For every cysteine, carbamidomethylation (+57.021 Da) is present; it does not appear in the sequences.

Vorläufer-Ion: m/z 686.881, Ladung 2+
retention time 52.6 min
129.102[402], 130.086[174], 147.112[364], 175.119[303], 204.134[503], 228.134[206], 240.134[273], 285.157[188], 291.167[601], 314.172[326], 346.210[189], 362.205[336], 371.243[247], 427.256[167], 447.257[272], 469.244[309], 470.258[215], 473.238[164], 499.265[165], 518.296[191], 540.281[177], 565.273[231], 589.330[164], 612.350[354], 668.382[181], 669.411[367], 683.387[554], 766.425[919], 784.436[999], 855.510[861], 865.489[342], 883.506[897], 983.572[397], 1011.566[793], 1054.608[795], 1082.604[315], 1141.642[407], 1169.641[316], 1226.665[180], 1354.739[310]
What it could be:
1. RDNLLATVQASGK, high
Modifications: none | Intensity explained: 74% | Protein match: (S)-3-amino-2-methylpropionate transaminase (g.39442, A0A1B6FKA1) | Neutral mass: 1371.747 Da
Fragment ions:
784.44  b7
766.43  b7-H2O
883.51  b8
855.51  a8
1054.61  a10
1011.57  b9
291.17  y3
683.39  b6
204.13  y2
1141.64  a11
129.10  y1-H2O
983.57  a9
147.11  y1
612.35  b5
865.49  b8-H2O
362.21  y4
1169.64  b11
1082.60  b10
228.13  internal NL
1226.67  b12
130.09  y1-NH3
499.27  b4
473.24  y5-NH3
589.33  y6

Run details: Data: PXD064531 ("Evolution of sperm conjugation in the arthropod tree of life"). Conditions of this sample: organism: Cuerna striata; material: spermatostyles (pooled from several males); extract: SDS-PAGE gel slice, in-gel tryptic digest; fraction: gel slice 3. Proteolytic enzyme: trypsin. The instrument in this experiment was Orbitrap Fusion Lumos.